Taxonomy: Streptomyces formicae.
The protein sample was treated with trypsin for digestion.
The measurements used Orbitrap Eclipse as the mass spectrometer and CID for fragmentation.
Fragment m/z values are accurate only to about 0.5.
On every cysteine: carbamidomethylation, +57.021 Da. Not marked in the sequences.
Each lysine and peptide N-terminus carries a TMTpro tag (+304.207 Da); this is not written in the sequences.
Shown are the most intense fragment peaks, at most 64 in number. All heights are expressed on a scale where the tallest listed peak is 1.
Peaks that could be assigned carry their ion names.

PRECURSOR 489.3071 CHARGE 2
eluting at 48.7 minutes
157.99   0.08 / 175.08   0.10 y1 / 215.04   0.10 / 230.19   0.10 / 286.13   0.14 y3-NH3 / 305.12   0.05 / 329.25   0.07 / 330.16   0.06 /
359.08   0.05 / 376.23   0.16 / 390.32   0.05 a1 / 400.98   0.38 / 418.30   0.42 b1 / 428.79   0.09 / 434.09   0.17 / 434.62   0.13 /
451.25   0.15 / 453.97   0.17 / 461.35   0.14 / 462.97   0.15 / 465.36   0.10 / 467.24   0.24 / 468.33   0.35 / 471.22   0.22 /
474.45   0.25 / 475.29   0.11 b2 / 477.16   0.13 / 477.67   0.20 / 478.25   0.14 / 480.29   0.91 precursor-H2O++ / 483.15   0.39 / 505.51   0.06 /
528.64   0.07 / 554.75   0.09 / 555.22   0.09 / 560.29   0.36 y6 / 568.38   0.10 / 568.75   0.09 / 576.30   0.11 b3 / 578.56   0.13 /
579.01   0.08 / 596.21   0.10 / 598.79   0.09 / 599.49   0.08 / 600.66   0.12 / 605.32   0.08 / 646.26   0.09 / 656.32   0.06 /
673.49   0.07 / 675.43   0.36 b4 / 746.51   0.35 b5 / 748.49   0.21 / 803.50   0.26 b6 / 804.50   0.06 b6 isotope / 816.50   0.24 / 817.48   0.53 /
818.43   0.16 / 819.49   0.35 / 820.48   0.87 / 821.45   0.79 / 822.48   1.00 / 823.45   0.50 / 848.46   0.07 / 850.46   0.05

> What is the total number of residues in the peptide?
Number of residues: 7.

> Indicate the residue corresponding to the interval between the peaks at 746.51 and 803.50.
The observed gap, 56.99, agrees with the residue mass of glycine (G), 57.02.

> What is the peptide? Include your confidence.
LGTVAGR
Conf.: 98%

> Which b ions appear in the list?
b1, b2, b3, b4, b5 and b6.

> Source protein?
Zinc protease (KY5_5973, A0A291QH06), residues 374 to 380 (shared; other genes: 1).